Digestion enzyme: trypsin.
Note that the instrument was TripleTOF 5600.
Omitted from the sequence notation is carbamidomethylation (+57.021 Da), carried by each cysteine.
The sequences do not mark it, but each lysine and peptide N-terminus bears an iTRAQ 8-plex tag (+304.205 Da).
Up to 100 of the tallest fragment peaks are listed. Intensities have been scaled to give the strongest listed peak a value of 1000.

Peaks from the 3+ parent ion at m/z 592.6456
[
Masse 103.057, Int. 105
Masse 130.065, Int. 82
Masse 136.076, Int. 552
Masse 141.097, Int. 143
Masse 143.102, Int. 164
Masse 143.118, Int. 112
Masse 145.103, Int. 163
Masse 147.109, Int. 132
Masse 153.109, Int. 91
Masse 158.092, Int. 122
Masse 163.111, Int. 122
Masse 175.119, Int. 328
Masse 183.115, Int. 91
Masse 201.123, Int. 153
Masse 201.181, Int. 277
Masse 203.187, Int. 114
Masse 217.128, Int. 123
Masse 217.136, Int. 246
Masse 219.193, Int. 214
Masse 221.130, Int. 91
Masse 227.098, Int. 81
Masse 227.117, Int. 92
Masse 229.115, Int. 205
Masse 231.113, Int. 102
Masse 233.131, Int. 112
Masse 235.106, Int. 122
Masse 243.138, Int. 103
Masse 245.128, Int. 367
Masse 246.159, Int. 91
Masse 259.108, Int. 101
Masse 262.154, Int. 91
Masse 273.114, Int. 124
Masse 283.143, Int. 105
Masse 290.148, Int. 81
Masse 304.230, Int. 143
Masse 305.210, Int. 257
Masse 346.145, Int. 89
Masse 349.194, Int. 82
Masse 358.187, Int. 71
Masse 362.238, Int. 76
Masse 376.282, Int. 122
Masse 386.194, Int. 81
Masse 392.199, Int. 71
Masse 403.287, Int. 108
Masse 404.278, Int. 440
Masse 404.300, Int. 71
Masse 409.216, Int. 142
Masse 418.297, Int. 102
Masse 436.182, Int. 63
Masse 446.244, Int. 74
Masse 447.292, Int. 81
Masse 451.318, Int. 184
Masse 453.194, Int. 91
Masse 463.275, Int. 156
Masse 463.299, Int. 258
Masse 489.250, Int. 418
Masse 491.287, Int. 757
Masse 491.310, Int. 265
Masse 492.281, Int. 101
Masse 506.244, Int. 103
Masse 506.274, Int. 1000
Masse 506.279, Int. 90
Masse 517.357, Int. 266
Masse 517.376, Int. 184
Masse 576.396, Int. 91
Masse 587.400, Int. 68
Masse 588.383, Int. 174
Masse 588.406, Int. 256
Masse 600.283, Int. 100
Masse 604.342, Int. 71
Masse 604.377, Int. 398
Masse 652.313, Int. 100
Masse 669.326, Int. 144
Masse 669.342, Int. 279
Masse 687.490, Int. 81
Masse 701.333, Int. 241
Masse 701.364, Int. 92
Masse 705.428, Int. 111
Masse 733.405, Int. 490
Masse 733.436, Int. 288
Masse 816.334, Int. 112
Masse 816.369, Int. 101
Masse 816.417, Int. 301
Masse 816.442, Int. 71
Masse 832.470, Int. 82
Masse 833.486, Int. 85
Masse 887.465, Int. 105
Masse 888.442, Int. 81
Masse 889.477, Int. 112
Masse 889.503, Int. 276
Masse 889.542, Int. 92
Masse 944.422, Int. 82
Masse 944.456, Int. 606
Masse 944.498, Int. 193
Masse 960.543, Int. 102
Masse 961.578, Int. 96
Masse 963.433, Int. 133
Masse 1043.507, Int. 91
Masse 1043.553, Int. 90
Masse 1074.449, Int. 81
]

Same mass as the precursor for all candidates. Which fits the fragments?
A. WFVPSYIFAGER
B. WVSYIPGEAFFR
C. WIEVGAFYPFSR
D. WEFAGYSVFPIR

Candidate C.

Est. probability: 0.99
Identified fragments: {"136.076": "imm(Y)", "158.092": "y1-NH3", "175.119": "y1", "245.128": "y2-NH3", "262.154": "y2", "305.210": "cleaved tag", "392.199": "y3-NH3", "409.216": "y3", "463.299": "a1", "489.250": "y4-NH3", "491.287": "b1", "506.274": "y4", "604.377": "b2", "652.313": "y5-NH3", "669.342": "y5", "705.428": "a3", "733.405": "b3", "816.417": "y6", "889.503": "b5", "944.456": "y8", "960.543": "b6"}